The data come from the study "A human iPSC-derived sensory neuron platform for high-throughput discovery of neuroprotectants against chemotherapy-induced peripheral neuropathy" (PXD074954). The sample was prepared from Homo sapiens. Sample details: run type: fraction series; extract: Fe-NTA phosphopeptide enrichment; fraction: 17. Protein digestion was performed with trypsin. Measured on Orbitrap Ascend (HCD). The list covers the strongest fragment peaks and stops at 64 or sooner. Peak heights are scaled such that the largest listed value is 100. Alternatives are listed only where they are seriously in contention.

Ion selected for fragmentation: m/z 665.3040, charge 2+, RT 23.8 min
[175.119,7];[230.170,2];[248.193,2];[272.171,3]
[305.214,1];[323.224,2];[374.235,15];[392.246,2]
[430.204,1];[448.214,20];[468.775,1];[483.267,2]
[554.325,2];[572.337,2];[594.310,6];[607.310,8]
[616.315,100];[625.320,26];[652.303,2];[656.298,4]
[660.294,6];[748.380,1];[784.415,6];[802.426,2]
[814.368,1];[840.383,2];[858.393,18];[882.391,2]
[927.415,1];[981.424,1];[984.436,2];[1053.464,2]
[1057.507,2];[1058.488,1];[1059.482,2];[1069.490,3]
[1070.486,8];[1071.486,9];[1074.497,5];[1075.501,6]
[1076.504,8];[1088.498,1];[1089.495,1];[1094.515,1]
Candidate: [TMTpro]-S[Phospho]PTPDGSER (confidence 98%)
Precursor mass error: +0.0 ppm; Matched intensity: 58%; From protein: YTH domain-containing protein 1 (YTHDC1, Q96MU7); Position in protein: 146-154; Taxon: Homo sapiens; Neutral mass: 1328.593 Da
Fragment matches: 175.119: y1 | 448.214: y4 | 660.294: y6 | 858.393: y8 | 882.391: b5 | 430.204: y4-H2O | 840.383: y8-H2O | 572.337: b3-H3PO4 | 652.303: b3-H2O | 784.415: b5-H3PO4 | 1057.507: b8-H3PO4 | 616.315: precursor-H3PO4++ | 656.298: precursor-H2O++ | 305.214: tag ion